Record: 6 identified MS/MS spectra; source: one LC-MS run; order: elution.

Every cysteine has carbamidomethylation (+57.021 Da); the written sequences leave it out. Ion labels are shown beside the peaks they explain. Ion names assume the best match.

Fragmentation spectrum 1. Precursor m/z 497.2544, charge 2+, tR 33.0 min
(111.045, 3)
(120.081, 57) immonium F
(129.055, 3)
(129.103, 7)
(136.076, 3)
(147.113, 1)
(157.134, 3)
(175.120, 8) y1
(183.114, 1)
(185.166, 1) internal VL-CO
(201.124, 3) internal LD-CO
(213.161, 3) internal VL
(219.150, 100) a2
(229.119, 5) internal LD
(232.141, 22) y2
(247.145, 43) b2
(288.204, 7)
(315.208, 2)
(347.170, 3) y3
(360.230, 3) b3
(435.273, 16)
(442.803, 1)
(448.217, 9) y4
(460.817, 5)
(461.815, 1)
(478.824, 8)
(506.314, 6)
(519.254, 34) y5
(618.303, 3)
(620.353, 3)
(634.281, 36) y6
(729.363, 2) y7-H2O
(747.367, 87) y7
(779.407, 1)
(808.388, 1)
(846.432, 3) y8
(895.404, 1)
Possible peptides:
- FVLDATDGR | near certain, 99%
Elemental formula: C43H68N12O15

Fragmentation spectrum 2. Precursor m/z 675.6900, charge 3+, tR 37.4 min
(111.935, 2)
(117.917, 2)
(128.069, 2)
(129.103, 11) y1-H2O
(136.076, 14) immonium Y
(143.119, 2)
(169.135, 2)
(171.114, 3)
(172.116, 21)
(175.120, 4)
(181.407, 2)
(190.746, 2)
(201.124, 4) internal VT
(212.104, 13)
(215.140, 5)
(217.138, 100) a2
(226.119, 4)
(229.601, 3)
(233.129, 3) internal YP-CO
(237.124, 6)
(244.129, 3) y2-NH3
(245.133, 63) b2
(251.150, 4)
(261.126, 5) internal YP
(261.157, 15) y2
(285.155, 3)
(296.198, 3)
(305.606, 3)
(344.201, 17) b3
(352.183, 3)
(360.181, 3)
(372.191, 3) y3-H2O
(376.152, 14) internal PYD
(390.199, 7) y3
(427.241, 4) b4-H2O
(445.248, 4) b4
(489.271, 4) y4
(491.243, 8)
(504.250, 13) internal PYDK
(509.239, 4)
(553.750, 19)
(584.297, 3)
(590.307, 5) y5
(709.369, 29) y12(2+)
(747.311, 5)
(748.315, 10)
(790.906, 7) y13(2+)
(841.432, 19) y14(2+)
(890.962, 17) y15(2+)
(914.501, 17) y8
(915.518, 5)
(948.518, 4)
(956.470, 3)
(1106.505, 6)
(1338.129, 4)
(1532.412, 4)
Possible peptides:
- MLVTYPYDKPVQTVENK | very likely, 90%
Elemental formula: C92H145N21O28S

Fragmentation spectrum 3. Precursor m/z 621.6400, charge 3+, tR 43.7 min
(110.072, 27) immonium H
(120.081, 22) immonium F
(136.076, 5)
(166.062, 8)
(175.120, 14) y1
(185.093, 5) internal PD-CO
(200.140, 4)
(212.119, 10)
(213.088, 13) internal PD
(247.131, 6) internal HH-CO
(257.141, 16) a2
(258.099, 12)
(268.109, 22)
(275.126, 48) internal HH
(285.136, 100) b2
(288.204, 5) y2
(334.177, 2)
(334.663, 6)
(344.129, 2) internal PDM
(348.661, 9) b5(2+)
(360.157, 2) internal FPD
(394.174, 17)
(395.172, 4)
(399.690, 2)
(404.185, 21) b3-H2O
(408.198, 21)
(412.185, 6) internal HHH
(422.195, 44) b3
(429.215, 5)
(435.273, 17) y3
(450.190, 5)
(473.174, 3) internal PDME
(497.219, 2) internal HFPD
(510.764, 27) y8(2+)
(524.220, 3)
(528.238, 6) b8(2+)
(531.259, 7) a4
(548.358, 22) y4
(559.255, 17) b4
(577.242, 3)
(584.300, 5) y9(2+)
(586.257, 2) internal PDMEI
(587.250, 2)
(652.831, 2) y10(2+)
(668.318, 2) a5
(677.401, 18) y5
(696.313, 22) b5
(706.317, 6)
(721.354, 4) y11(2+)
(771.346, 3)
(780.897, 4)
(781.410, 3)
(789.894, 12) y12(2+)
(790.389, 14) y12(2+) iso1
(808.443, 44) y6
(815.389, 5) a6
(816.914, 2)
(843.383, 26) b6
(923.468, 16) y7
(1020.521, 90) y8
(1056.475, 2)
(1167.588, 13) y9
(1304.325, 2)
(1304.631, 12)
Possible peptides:
- FHHHHFPDMEIFLR | very likely, 90%
Elemental formula: C88H119N25O19S

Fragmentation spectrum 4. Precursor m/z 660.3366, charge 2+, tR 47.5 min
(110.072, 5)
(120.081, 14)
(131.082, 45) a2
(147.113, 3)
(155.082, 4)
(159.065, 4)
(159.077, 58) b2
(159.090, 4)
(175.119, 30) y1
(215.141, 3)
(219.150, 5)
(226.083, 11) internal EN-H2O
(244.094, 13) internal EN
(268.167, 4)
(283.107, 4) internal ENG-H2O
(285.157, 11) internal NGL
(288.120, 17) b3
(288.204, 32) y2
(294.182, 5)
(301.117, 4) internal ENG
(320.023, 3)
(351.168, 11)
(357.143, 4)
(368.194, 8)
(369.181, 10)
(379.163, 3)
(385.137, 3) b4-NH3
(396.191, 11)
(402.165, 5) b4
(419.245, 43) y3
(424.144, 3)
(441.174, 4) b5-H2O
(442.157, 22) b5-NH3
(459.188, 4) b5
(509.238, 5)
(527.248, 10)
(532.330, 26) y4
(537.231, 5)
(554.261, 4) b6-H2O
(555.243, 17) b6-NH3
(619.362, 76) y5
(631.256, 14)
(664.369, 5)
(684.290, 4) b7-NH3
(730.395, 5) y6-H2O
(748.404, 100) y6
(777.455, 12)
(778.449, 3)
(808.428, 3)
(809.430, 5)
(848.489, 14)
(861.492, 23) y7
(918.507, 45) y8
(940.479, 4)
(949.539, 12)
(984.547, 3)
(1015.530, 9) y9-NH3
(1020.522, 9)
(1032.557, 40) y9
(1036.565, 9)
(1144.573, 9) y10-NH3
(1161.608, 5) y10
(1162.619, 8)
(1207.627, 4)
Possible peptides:
- SAENGLESLMLR | near certain, 99%
Elemental formula: C54H94N16O20S

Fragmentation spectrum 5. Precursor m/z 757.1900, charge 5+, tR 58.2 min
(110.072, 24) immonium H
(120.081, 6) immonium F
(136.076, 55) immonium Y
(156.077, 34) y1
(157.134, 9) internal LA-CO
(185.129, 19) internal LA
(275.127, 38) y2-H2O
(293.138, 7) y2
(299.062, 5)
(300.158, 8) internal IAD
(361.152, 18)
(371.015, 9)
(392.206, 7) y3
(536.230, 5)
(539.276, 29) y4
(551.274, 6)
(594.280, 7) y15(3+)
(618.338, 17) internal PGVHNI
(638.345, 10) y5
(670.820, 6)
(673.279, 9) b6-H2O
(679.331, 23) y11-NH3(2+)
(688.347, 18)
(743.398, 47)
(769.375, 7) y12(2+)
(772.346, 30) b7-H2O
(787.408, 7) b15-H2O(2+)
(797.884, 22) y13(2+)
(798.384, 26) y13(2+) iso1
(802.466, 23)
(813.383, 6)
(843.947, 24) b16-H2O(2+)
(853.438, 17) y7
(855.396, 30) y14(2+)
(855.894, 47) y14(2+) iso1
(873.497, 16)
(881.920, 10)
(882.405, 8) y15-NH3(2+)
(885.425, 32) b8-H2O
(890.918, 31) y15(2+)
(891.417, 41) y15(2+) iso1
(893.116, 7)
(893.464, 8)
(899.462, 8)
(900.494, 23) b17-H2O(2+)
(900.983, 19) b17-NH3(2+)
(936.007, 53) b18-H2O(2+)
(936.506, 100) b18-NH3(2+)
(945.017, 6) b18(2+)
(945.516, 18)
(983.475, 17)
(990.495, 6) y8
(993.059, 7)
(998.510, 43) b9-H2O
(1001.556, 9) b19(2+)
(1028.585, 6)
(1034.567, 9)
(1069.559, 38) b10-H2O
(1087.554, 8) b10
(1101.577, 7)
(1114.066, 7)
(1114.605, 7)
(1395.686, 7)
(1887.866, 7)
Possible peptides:
- EGGYFHVLLAPGVHNIIAIADGYQQQHSQVFVHH | very likely, 90%
Elemental formula: C174H253N49O47

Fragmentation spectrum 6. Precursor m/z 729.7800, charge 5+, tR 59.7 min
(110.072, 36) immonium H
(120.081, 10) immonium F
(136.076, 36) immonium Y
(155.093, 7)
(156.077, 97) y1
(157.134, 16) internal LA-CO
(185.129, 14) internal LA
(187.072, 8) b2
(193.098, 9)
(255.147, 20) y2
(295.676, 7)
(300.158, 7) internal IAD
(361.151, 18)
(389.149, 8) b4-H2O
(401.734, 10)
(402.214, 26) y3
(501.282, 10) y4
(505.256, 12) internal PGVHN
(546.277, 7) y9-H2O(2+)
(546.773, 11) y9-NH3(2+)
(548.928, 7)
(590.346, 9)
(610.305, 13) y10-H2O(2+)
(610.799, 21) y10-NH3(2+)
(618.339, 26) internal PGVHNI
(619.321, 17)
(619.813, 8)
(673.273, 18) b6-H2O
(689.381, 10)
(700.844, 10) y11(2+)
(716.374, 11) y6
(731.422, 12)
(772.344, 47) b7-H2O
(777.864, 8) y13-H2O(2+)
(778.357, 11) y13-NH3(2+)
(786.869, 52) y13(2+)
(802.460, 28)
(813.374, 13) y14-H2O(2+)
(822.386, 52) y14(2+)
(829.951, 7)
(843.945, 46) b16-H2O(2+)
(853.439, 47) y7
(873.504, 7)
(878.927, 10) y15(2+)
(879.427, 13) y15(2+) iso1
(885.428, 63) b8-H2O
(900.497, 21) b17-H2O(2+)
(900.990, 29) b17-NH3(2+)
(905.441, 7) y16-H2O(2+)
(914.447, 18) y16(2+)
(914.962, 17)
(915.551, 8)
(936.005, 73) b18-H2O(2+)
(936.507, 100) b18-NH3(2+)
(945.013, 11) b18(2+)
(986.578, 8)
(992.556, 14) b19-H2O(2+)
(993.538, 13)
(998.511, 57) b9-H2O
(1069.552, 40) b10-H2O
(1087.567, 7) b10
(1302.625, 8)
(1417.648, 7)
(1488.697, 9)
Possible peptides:
- EGGYFHVLLAPGVHNIIAIADGYQQQHSQVFVH | very likely, 90%
Elemental formula: C168H246N46O46

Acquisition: Sample source (organism): Homo sapiens. The spectra were recorded with HCD fragmentation.